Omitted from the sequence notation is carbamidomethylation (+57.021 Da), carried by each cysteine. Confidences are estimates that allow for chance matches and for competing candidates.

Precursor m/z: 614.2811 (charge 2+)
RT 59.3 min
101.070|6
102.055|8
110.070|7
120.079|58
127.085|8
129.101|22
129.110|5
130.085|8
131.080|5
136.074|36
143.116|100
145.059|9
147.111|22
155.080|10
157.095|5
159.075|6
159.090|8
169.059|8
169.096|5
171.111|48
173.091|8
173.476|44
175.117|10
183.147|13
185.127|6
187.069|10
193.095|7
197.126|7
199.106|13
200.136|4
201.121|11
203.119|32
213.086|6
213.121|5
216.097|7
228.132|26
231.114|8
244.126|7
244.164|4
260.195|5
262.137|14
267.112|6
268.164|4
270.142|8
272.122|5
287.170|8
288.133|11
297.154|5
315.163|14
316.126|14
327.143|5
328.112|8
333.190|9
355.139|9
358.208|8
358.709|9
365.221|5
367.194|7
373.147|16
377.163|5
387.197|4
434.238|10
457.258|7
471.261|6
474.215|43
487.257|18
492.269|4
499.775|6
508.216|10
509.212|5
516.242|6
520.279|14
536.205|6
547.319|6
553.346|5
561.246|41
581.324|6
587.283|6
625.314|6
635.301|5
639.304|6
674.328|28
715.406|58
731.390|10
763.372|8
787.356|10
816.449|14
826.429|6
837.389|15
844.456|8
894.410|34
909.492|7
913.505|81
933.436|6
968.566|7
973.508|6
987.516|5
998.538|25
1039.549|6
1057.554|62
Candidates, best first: {"EGFGYLSPDDK": "confident"}
Theoretical neutral mass: 1226.5455 Da | Mass error: +1.7 ppm | Matched intensity: 29% | Bonds covered: 9 of 10 | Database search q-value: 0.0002 | Protein match: Fibrinogen gamma chain-like protein (ROHU_029658, A0A498LEH5) | Residues: 224-234 | Species: Labeo rohita
Assigned peaks:
* 120.079 = imm. F
* 474.215 = y4
* 561.246 = y5
* 136.074 = imm. Y
* 894.410 = y8
* 674.328 = y6
* 147.111 = y1
* 129.101 = y1-H2O
* 373.147 = b4-H2O
* 837.389 = y7
* 262.137 = y2
* 316.126 = b3-H2O
* 187.069 = b2
* 328.112 = internal PDD
* 102.055 = a1
* 169.059 = b2-H2O
* 130.085 = y1-NH3
* 244.126 = y2-H2O
* 159.075 = a2
* 536.205 = b5-H2O
* 272.122 = y5-H2O++
* 377.163 = y3
Probably co-isolated: AVGSPTPALTWK, charge 2, m/z 614.34; its peaks: b2 171.111, b3 228.132, b4 315.163, y2 333.190, y3 434.238, y4 547.319, y6 715.406, y7 816.449, y8 913.505, y10 1057.554

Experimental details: The sample is from Labeo rohita. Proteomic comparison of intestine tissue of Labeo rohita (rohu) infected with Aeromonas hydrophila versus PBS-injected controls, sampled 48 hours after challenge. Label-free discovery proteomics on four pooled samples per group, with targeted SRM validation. Sample details: material: intestine tissue; treatment: vehicle (PBS injection); time: 48 hours post infection. Proteins were proteolysed with trypsin. Fragmentation by HCD; spectra measured on Orbitrap Fusion.